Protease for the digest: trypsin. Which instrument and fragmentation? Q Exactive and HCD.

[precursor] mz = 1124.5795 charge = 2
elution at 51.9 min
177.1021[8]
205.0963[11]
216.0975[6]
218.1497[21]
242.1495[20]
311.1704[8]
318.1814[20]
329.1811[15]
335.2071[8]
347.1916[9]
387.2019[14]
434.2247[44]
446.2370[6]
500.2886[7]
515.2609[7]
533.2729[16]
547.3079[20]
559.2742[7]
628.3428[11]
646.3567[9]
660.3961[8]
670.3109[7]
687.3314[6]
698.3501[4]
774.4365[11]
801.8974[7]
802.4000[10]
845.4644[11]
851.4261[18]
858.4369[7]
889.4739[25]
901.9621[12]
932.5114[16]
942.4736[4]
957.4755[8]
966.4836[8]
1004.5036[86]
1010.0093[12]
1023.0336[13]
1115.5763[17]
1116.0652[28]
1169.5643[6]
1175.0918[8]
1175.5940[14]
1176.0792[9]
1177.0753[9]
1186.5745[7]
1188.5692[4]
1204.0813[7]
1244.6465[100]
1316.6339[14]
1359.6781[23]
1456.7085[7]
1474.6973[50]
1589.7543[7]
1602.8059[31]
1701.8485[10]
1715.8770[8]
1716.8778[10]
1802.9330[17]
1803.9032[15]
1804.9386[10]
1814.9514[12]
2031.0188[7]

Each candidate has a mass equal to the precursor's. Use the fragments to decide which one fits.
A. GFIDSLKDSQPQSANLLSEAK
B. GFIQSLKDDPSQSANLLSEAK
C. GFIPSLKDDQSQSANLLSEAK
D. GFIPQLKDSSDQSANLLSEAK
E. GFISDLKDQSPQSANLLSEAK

B, GFIQSLKDDPSQSANLLSEAK. Matching b and y ions: 17 for A, 30 for B, 17 for C, 18 for D and 19 for E.

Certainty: firm, 99%
Interpreted peaks: y2 (218.1497) | y3 (347.1916) | y4 (434.2247) | y5 (547.3079) | y6 (660.3961) | y8 (845.4644) | y9 (932.5114) | y12 (1244.6465) | y13 (1359.6781) | y15 (1602.8059) | y15(2+) (801.8974) | y16 (1715.8770) | y16(2+) (858.4369) | y17 (1802.9330) | y17(2+) (901.9621) | b2 (205.0963) | b3 (318.1814) | b4 (446.2370) | b5 (533.2729) | b6 (646.3567) | b7 (774.4365) | b8 (889.4739) | b9 (1004.5036) | b11 (1188.5692) | b12 (1316.6339) | b14 (1474.6973) | b16 (1701.8485) | b16(2+) (851.4261) | b17 (1814.9514) | b19 (2031.0188) | y3-H2O (329.1811) | y18-NH3(2+) (957.4755) | b5-H2O (515.2609) | b6-H2O (628.3428) | b14-H2O (1456.7085) | b18-H2O(2+) (942.4736) | a2 (177.1021) | p-H2O(2+) (1115.5763) | p-NH3(2+) (1116.0652) | int(QS) (216.0975) | int(IQ) (242.1495) | y15(2+) iso1 (802.4000) | y16 iso1 (1716.8778)